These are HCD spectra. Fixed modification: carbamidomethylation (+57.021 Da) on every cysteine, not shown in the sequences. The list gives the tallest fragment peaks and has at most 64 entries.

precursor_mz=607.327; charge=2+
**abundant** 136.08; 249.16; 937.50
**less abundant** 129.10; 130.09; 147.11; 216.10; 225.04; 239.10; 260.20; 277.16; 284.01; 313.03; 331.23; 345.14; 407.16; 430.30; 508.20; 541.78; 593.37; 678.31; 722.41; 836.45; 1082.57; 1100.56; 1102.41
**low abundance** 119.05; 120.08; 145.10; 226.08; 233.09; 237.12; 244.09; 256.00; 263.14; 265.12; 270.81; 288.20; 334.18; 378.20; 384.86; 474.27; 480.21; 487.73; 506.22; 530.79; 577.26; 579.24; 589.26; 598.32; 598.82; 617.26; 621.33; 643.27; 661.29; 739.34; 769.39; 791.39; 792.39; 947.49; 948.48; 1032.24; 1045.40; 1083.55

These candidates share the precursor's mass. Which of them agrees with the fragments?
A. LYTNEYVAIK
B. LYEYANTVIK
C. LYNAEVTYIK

A = LYTNEYVAIK. Count of matched b and y ions: 11 for A, 5 for B and 6 for C.

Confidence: confident
Annotation: [(129.10, "y1-H2O"), (130.09, "y1-NH3"), (136.08, "imm Y"), (147.11, "y1"), (216.10, "internal TN"), (226.08, "internal NE-H2O"), (237.12, "internal YT-CO"), (244.09, "internal NE"), (249.16, "a2"), (260.20, "y2"), (263.14, "internal YV"), (265.12, "internal YT"), (277.16, "b2"), (331.23, "y3"), (334.18, "internal YVA"), (345.14, "internal TNE"), (378.20, "b3"), (407.16, "internal NEY"), (430.30, "y4"), (506.22, "internal NEYV"), (508.20, "internal YTNE"), (541.78, "y9-H2O++"), (593.37, "y5"), (598.32, "p-H2O++"), (598.82, "p-NH3++"), (722.41, "y6"), (836.45, "y7"), (937.50, "y8"), (1100.56, "y9")]